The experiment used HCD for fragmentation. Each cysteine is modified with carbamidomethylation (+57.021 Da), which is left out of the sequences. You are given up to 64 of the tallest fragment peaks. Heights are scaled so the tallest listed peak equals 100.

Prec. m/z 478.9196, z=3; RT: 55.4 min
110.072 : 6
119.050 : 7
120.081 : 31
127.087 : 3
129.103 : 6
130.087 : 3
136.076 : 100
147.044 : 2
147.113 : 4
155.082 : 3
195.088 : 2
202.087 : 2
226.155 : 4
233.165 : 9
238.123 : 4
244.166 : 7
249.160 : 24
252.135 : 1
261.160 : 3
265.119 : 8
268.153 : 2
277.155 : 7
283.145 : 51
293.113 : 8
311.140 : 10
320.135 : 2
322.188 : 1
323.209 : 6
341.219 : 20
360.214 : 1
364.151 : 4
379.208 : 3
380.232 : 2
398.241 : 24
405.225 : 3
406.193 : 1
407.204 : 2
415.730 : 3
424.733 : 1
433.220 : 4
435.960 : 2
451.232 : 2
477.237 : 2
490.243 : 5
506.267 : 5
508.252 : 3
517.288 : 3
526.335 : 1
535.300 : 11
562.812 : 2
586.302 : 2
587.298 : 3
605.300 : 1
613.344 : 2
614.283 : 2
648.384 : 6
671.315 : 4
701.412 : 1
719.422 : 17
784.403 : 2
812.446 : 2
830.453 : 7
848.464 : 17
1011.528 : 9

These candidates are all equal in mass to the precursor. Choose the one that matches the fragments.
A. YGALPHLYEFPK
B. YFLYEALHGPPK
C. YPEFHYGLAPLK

B - YFLYEALHGPPK. Matches (b and y ions) = 2 for A, 15 for B and 1 for C.

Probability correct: 99%
What each peak is:
mz,ion
110.072,Imm-H
120.081,Imm-F
127.087,internal-GP-CO
129.103,y1-H2O
130.087,y1-NH3
136.076,Imm-Y
147.113,y1
155.082,internal-GP
195.088,internal-HG
226.155,y2-H2O
233.165,internal-FL-CO
244.166,y2
249.160,internal-LY-CO
252.135,internal-GPP
261.160,internal-FL
265.119,internal-YE-CO
268.153,y5²⁺
277.155,internal-LY
283.145,a2
293.113,internal-YE
311.140,b2
322.188,internal-ALH
323.209,y3-H2O
341.219,y3
360.214,y7²⁺
364.151,internal-YEA
379.208,internal-ALHG
380.232,y4-H2O
398.241,y4
405.225,internal-LHGP
415.730,y8-H2O²⁺
424.733,y8²⁺
451.232,internal-EALH
477.237,internal-LYEA
506.267,y9²⁺
535.300,y5
562.812,y10²⁺
648.384,y6
719.422,y7
830.453,y8-H2O
848.464,y8
1011.528,y9